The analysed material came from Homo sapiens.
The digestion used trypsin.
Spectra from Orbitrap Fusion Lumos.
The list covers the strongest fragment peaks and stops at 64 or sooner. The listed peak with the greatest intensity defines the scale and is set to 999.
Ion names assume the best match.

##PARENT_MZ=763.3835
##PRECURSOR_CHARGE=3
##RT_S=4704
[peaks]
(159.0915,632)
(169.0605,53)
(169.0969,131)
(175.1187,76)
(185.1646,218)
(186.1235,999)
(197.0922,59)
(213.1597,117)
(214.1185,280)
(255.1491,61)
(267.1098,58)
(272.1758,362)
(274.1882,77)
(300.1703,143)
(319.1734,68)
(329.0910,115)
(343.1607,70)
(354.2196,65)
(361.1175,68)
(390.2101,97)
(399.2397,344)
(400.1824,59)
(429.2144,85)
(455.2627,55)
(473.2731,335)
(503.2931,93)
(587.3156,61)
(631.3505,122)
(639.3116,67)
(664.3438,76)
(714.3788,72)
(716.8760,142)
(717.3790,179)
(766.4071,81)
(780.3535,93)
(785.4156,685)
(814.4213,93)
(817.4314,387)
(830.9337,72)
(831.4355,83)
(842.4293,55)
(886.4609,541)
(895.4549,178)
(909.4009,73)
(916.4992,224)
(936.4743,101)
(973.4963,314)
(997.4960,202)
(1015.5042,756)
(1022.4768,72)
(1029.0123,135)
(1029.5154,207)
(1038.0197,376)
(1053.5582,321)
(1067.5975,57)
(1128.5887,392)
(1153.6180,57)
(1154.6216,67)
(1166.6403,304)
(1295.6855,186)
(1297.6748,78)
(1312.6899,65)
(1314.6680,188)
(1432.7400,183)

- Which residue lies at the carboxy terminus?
  R = arginine.

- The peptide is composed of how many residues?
  Peptide length = 20 residues.

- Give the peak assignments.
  {"175.1187": "y1 +R", "319.1734": "y3 +GS", "390.2101": "y4 +A", "503.2931": "y5 +L", "631.3505": "y6 +Q", "817.4314": "y7 +W", "916.4992": "y8 +V", "1053.5582": "y9 +H", "1166.6403": "y10 +L", "1295.6855": "y11 +E", "1432.7400": "y12 +H", "716.8760": "y12^2", "766.4071": "y13^2 +V", "830.9337": "y14^2 +E", "895.4549": "y15^2 +E", "973.4963": "y17^2 +GV", "1038.0197": "y18^2 +E", "214.1185": "b2 +NV", "343.1607": "b3 +E", "400.1824": "b4 +G", "936.4743": "y16-NH3^2", "1029.0123": "y18-H2O^2", "197.0922": "b2-NH3", "186.1235": "a2", "267.1098": "internal HE", "159.0915": "imm(W)", "717.3790": "y12^2 iso1", "831.4355": "y14^2 iso1", "1029.5154": "y18-H2O^2 iso1"}

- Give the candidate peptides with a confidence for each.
  NVEGVEEVHELHVWQLAGSR
Confidence: almost certain
Close rivals: nothing close
Probable second peptide in the scan: LVWIETPTNPTQK, 2+, precursor 763.91. Ions: b2 213.1597, b3 399.2397, y4 473.2731, y5 587.3156, y7 785.4156, y8 886.4609, y9 1015.5042, y10 1128.5887, y11 1314.6680